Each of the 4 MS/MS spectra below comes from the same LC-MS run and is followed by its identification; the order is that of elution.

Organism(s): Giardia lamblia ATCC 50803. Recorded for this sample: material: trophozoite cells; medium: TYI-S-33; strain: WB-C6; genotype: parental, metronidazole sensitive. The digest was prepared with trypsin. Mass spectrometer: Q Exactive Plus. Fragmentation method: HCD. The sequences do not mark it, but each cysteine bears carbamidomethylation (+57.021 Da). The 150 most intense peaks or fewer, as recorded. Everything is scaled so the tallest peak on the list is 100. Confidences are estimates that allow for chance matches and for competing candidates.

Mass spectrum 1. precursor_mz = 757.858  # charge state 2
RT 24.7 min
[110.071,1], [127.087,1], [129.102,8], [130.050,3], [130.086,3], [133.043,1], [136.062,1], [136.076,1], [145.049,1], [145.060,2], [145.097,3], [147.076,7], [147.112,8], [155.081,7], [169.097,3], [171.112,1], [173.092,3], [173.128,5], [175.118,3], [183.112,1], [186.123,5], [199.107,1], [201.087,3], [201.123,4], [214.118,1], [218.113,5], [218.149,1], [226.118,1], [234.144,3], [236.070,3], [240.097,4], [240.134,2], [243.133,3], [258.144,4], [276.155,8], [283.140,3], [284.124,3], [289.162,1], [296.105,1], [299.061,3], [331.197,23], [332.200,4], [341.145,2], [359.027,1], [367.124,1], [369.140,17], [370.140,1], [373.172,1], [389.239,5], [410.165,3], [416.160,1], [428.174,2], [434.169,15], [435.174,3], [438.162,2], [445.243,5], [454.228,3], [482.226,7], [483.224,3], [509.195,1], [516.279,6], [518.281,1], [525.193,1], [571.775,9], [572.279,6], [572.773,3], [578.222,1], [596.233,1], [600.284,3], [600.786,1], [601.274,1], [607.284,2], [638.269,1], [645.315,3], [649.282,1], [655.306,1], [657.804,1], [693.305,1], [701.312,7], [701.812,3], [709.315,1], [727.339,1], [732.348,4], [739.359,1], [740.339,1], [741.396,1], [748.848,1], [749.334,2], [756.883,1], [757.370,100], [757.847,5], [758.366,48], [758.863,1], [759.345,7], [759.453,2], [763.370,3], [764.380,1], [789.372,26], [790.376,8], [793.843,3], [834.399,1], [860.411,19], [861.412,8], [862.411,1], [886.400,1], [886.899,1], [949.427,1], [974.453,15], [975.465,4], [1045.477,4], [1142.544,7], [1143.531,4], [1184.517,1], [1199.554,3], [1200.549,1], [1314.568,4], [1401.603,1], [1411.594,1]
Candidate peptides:
- ISN[Deamidated]GPANAGSEANPSK | 99%
Formula: C61H99N19O26
Explained intensity: 42%
Bond coverage: 15 of 15
Protein match: non-specific serine/threonine protein kinase (GL50803_0092498, A8BVL0)
Assignments: 127.087 [internal GP-CO], 129.102 [y(1)-H2O], 130.086 [y(1)-NH3], 145.060 [internal GS], 147.112 [y(1)], 155.081 [internal GP], 169.097 [internal PA], 173.092 [internal EA-CO], 173.128 [a(2)], 183.112 [b(2)-H2O], 201.087 [internal EA], 201.123 [b(2)], 226.118 [internal GPA], 234.144 [y(2)], 283.140 [internal PAN], 331.197 [y(3)], 332.200 [y(3) 13C], 341.145 [internal N[Deamidated]GPA], 373.172 [b(4)], 445.243 [y(4)], 516.279 [y(5)], 571.775 [y(12)++], 572.279 [y(12)++ 13C], 600.284 [y(13)++], 600.786 [y(13)++ 13C], 638.269 [b(7)-NH3], 645.315 [y(6)], 649.282 [y(14)-NH3++], 655.306 [b(7)], 657.804 [y(14)++], 701.312 [y(15)++], 701.812 [y(15)++ 13C], 709.315 [b(8)-NH3], 732.348 [y(7)], 748.848 [prec-H2O++], 749.334 [prec-NH3++], 789.372 [y(8)], 790.376 [y(8) 13C], 860.411 [y(9)], 861.412 [y(9) 13C], 862.411 [y(9) 13C2], 974.453 [y(10)], 975.465 [y(10) 13C], 1045.477 [y(11)], 1142.544 [y(12)], 1184.517 [b(13)], 1199.554 [y(13)], 1200.549 [y(13) 13C], 1314.568 [y(14)], 1401.603 [y(15)]

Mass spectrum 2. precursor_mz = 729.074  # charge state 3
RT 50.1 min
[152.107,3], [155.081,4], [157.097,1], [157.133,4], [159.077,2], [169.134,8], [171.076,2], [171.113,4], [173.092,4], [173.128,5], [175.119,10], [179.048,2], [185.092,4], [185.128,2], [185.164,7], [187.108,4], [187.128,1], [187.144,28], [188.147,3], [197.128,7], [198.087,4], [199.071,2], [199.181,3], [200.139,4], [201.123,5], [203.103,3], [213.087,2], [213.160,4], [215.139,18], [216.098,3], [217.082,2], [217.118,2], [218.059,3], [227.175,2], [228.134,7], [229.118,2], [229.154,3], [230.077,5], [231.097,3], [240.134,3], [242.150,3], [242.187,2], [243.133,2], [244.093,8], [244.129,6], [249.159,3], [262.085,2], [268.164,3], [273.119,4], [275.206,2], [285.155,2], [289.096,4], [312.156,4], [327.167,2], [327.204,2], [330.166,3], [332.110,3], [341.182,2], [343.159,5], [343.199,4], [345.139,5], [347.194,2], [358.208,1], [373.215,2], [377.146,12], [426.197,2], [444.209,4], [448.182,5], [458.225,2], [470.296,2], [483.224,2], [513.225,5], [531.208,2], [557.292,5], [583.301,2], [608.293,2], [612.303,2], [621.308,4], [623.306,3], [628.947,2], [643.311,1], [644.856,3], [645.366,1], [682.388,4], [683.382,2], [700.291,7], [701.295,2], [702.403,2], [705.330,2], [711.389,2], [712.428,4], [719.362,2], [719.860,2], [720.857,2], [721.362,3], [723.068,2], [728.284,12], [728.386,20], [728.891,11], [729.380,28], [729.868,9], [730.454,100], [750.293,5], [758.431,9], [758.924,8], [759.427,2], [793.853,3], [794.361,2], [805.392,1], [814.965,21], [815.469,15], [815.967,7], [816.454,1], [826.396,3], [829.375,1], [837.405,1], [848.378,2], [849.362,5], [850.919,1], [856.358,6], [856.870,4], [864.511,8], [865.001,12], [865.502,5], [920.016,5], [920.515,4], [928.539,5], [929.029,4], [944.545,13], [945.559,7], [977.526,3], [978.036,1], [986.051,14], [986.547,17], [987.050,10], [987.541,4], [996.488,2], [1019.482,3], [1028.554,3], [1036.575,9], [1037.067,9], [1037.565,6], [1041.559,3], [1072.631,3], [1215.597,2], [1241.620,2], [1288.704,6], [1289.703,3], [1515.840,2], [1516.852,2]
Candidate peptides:
- LTDQVINISEKPTTEQLKK | 99%
Formula: C95H165N25O33
Explained intensity: 32%
Bond coverage: 10 of 18
Protein match: Ribosomal protein L14 (GL50803_0014091, A8B4F8)
Assignments: 187.144 [a(2)], 188.147 [a(2) 13C], 197.128 [b(2)-H2O], 215.139 [b(2)], 275.206 [y(2)], 312.156 [b(3)-H2O], 327.204 [internal VIN], 330.166 [b(3)], 343.159 [internal DQV], 345.139 [internal TDQ], 444.209 [internal TDQV], 458.225 [b(4)], 557.292 [b(5)], 644.856 [y(11)++], 711.389 [b(13)-H2O++], 723.068 [prec-H2O+++], 758.431 [y(13)++], 814.965 [y(14)++], 815.469 [y(14)++ 13C], 815.967 [y(14)++ 13C2], 864.511 [y(15)++], 920.016 [y(16)-NH3++], 920.515 [y(16)-NH3++ 13C], 928.539 [y(16)++], 944.545 [y(8)], 977.526 [y(17)-NH3++], 978.036 [y(17)-NH3++ 13C], 986.051 [y(17)++], 986.547 [y(17)++ 13C], 987.050 [y(17)++ 13C2], 1036.575 [y(18)++], 1072.631 [y(9)], 1288.704 [y(11)], 1289.703 [y(11) 13C], 1515.840 [y(13)], 1516.852 [y(13) 13C]

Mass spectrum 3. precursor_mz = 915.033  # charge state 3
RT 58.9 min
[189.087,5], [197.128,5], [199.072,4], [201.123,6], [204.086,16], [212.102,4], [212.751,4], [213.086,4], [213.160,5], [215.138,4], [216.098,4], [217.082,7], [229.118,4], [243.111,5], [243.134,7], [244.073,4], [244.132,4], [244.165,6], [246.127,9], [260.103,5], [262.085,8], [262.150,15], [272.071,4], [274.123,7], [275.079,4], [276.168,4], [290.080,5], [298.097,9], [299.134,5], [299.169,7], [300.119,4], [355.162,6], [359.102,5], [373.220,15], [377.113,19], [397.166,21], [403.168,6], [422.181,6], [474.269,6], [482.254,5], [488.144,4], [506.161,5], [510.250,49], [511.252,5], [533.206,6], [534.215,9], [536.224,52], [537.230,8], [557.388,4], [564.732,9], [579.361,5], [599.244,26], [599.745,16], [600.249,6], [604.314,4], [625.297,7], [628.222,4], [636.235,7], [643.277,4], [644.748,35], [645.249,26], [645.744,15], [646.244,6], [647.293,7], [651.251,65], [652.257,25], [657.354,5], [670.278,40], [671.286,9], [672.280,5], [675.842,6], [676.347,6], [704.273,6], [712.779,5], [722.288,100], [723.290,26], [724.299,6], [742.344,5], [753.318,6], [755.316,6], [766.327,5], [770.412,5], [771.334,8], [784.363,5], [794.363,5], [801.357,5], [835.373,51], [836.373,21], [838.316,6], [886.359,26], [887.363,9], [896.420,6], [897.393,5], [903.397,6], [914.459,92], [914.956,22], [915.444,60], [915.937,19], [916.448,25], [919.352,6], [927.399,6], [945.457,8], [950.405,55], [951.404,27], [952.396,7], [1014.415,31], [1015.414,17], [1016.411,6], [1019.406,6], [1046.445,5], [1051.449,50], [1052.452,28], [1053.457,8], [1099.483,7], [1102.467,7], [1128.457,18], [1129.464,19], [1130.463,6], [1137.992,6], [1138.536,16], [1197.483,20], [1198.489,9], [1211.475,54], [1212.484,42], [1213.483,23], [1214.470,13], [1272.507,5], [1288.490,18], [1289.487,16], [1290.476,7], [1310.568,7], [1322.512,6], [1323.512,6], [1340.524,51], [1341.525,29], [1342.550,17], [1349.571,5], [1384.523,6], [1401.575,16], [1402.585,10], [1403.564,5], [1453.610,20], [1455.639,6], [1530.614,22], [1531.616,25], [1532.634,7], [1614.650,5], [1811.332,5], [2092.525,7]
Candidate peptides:
- HCVLCTDQNCLECTDLADNCSR via the M+2 peak | 99%
Formula: C104H169N35O42S5
Explained intensity: 66%
Bond coverage: 19 of 21
Protein match: High cysteine membrane protein Group 1 (GL50803_0011309, A8BME9)
Assignments: 189.087 [internal TD-CO], 199.072 [internal TD-H2O], 201.123 [internal DL-CO], 213.160 [internal VL], 215.138 [internal LE-CO], 217.082 [internal TD], 229.118 [internal DL], 243.111 [internal QN], 243.134 [internal LE], 244.073 [internal CT-H2O], 246.127 [internal LC-CO], 260.103 [y(4)-NH3++], 262.085 [internal CT], 262.150 [y(2)], 272.071 [internal EC-H2O], 274.123 [internal LC], 275.079 [internal NC], 290.080 [internal EC], 298.097 [b(2)], 359.102 [internal CTD-H2O], 377.113 [internal CTD], 397.166 [b(3)], 403.168 [internal CLE], 422.181 [y(3)], 482.254 [a(4)], 510.250 [b(4)], 511.252 [b(4) 13C], 536.224 [y(4)], 537.230 [y(4) 13C], 564.732 [b(9)++], 636.235 [b(10)-NH3++], 644.748 [b(10)++], 645.249 [b(10)++ 13C], 645.744 [b(10)++ 13C2], 646.244 [b(10)++ 13C3], 651.251 [y(5)], 652.257 [y(5) 13C], 670.278 [b(5)], 671.286 [b(5) 13C], 704.273 [y(6)-H2O], 722.288 [y(6)], 723.290 [y(6) 13C], 724.299 [y(6) 13C2], 753.318 [b(6)-H2O], 771.334 [b(6)], 835.373 [y(7)], 836.373 [y(7) 13C], 886.359 [b(7)], 887.363 [b(7) 13C], 950.405 [y(8)], 951.404 [y(8) 13C], 1014.415 [b(8)], 1015.414 [b(8) 13C], 1016.411 [b(8) 13C2], 1051.449 [y(9)], 1052.452 [y(9) 13C], 1053.457 [y(9) 13C2], 1128.457 [b(9)], 1129.464 [b(9) 13C], 1130.463 [b(9) 13C2], 1211.475 [y(10)], 1212.484 [y(10) 13C], 1213.483 [y(10) 13C2], 1288.490 [b(10)], 1289.487 [b(10) 13C], 1322.512 [y(11)-H2O], 1323.512 [y(11)-H2O 13C], 1340.524 [y(11)], 1341.525 [y(11) 13C], 1401.575 [b(11)], 1402.585 [b(11) 13C], 1453.610 [y(12)], 1530.614 [b(12)], 1531.616 [b(12) 13C]

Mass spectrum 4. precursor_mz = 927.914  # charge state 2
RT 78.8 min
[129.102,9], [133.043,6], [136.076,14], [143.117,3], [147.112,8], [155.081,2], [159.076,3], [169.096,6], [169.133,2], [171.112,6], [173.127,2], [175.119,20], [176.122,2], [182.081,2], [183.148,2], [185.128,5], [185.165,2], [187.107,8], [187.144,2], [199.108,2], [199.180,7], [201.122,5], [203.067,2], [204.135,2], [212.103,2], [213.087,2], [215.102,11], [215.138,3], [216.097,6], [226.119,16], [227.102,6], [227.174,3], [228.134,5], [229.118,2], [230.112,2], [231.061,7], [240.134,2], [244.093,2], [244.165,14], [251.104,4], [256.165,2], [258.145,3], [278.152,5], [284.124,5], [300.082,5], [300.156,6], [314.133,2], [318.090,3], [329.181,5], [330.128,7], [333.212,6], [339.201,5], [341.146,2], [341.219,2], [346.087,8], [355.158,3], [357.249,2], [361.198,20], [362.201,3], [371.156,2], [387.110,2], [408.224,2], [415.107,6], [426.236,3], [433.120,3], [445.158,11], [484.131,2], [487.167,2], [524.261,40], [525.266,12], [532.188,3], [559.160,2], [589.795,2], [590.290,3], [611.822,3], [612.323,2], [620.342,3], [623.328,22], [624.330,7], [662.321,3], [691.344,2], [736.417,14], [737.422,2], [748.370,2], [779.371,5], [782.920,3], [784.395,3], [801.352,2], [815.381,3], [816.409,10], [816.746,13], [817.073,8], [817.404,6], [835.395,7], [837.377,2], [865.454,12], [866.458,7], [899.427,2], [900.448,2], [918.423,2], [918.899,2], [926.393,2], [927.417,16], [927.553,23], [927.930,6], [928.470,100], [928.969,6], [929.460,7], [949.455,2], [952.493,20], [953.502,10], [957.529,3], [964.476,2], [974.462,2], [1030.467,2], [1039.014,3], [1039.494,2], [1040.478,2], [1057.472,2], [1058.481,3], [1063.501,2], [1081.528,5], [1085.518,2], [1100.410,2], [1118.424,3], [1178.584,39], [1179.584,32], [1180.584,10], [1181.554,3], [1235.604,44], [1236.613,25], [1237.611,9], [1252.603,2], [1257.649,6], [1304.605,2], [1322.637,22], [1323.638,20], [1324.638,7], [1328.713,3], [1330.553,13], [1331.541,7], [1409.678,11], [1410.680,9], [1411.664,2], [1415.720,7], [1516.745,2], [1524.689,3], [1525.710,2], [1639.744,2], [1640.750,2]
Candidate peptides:
- VDDDSSGPESEIVYWR via the M+1 peak | 99%
Formula: C80H116N20O31
Explained intensity: 53%
Bond coverage: 14 of 15
Protein match: Outer-arm dynein gamma (GL50803_0016804A, A0A644F2W2)
Assignments: 136.076 [imm(Y)], 155.081 [internal GP], 175.119 [y(1)], 176.122 [y(1) 13C], 187.107 [a(2)], 199.108 [internal PE-CO], 203.067 [internal DS], 215.102 [b(2)], 227.102 [internal PE], 231.061 [internal DD], 284.124 [internal GPE], 314.133 [internal PES], 330.128 [b(3)], 346.087 [internal DDD], 361.198 [y(2)], 362.201 [y(2) 13C], 371.156 [internal SGPE], 433.120 [internal DDDS], 445.158 [b(4)], 524.261 [y(3)], 525.266 [y(3) 13C], 532.188 [b(5)], 589.795 [y(9)++], 623.328 [y(4)], 624.330 [y(4) 13C], 736.417 [y(5)], 737.422 [y(5) 13C], 865.454 [y(6)], 866.458 [y(6) 13C], 918.899 [prec-NH3++], 927.417 [prec++], 952.493 [y(7)], 953.502 [y(7) 13C], 1081.528 [y(8)], 1100.410 [b(11)-H2O], 1118.424 [b(11)], 1178.584 [y(9)], 1179.584 [y(9) 13C], 1180.584 [y(9) 13C2], 1235.604 [y(10)], 1236.613 [y(10) 13C], 1237.611 [y(10) 13C2], 1322.637 [y(11)], 1323.638 [y(11) 13C], 1324.638 [y(11) 13C2], 1330.553 [b(13)], 1409.678 [y(12)], 1410.680 [y(12) 13C], 1524.689 [y(13)]